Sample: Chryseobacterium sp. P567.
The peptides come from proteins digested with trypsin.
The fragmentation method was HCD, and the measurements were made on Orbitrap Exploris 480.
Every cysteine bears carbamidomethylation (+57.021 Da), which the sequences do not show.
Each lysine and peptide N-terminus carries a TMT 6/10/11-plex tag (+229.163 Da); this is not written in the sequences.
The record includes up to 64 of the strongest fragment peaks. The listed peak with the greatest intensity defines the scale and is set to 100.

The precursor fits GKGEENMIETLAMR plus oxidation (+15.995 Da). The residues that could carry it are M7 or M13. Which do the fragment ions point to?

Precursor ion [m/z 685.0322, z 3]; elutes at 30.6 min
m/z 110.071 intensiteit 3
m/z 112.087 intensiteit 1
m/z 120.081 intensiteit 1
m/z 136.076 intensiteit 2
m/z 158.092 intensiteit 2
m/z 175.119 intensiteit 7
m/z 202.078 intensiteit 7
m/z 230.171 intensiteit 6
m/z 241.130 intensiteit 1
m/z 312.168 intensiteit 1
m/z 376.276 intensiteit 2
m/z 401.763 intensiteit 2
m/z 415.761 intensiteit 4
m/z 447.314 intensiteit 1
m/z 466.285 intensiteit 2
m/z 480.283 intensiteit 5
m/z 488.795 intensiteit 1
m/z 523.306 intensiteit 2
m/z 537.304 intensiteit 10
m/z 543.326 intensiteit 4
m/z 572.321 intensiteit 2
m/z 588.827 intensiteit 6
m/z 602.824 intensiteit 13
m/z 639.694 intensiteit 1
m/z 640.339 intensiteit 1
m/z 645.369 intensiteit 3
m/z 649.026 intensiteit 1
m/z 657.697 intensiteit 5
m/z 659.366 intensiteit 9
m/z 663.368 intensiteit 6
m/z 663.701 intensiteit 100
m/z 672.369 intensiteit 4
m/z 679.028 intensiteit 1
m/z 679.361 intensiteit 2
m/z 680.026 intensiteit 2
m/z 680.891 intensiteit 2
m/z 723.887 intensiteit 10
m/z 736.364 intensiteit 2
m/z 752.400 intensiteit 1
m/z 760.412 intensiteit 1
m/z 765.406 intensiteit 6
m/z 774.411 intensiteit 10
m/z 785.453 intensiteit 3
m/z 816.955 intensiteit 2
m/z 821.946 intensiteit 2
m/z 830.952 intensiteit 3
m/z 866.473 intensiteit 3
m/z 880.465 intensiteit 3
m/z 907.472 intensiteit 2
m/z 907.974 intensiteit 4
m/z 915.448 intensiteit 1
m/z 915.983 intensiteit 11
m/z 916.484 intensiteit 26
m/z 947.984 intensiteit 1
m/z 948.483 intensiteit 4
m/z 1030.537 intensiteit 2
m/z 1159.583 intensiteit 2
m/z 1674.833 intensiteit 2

The site is M13, and the peptide is written GKGEENMIETLAM(ox)R. What is seen for b7^2 at 602.824, b9^2 at 723.887 and b10^2 at 774.411 fits M13 and does not fit M7.

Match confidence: 99%
Fragment assignments: {"112.087": "immonium R-NH3", "158.092": "y1-NH3", "175.119": "y1", "230.171": "cleaved tag", "415.761": "b4^2", "480.283": "b5^2", "537.304": "b6^2", "543.326": "y5-CH4SO", "602.824": "b7^2", "659.366": "b8^2", "663.701": "precursor-CH4SO^3", "672.369": "y6-CH4SO", "679.028": "precursor-H2O^3", "679.361": "precursor-NH3^3", "723.887": "b9^2", "736.364": "y6", "765.406": "b10-H2O^2", "774.411": "b10^2", "785.453": "y7-CH4SO", "821.946": "b11-H2O^2", "830.952": "b11^2", "866.473": "b12^2", "1030.537": "y9-CH4SO", "1159.583": "y10-CH4SO"}